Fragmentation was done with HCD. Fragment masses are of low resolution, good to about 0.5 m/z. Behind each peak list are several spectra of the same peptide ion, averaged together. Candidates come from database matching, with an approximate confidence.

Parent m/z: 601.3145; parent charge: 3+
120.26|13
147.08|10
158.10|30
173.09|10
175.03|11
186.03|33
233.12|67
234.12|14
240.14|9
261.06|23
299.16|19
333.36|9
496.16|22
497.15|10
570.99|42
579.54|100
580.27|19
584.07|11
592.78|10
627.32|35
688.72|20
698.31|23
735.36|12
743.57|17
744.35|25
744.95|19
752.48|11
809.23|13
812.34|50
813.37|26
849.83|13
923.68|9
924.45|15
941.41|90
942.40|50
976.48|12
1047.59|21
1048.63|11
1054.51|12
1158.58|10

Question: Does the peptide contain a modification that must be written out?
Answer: No, nothing to report.

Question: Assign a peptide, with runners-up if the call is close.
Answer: NAIQSLQAQIDEEKSK (confident)

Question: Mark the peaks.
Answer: {"627.32": "b(6)", "186.03": "b(2)", "158.10": "a(2)", "496.16": "b(5)-18 or y(13)-18(3+)", "1047.59": "y(9)", "688.72": "y(12)(2+)", "299.16": "b(3)", "743.57": "y(13)-18(2+)", "234.12": "y(2)", "809.23": "y(14)(2+)", "735.36": "y(6)", "976.48": "y(8)", "1048.63": "y(9)+i", "752.48": "y(13)(2+)", "147.08": "y(1)", "1158.58": "y(10)-17"}

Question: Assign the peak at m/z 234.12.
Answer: At m/z 234.12: y(2), corresponding to the last 2 residues (SK), charge 1+.

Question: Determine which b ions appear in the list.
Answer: b2, b3 and b6.

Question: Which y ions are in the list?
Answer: y1, y2, y6, y8, y9, y12, y13 and y14.